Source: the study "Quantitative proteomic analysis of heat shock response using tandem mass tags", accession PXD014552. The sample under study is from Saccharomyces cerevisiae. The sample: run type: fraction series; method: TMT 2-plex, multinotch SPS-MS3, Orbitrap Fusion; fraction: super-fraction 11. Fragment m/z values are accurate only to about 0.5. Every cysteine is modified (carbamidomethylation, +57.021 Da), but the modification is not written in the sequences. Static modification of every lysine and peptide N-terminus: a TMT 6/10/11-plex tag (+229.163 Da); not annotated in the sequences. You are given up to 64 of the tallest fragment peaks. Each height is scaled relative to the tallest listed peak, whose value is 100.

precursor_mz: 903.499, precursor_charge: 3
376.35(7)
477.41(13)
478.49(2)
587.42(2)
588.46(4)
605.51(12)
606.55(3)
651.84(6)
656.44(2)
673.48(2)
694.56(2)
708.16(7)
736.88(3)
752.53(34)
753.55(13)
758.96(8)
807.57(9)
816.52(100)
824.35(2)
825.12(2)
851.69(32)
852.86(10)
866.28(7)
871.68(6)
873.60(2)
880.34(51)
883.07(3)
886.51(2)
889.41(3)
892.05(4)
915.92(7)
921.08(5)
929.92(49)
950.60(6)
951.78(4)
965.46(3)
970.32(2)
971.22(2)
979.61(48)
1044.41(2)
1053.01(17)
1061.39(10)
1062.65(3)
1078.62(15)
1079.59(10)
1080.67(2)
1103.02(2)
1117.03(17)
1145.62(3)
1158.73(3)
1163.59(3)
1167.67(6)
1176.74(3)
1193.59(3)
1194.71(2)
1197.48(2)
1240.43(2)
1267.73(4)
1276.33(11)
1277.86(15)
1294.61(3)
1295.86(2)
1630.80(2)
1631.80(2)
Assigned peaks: 477.41: y2; 478.49: y2 iso1; 587.42: y3-H2O; 588.46: y3-NH3; 605.51: y3; 606.55: y3 iso1; 673.48: b4; 708.16: b11++; 752.53: y4; 851.69: y5; 852.86: y5 iso1; 880.34: b14++; 929.92: b15++; 950.60: y6; 951.78: y6 iso1; 1053.01: b17++; 1078.62: y7; 1079.59: y7 iso1; 1117.03: b18++; 1176.74: y8-NH3; 1277.86: y9-NH3; 1630.80: b13; 1631.80: b13 iso1
Proposed sequence: SSIRPNCLGSLTDQVVFQTK
Match probability: 99%
Calculated mass: 2707.4733 Da
Explained intensity: 50%
Cleavages seen: 8 of 19
From protein: Ubiquitin carboxyl-terminal hydrolase 2 (UBP2, Q01476)
Protein positions: 117-136
Taxon: Saccharomyces cerevisiae
Residues the ladder does not order: S1-R4, P5-L11, T12-D13, T19-K20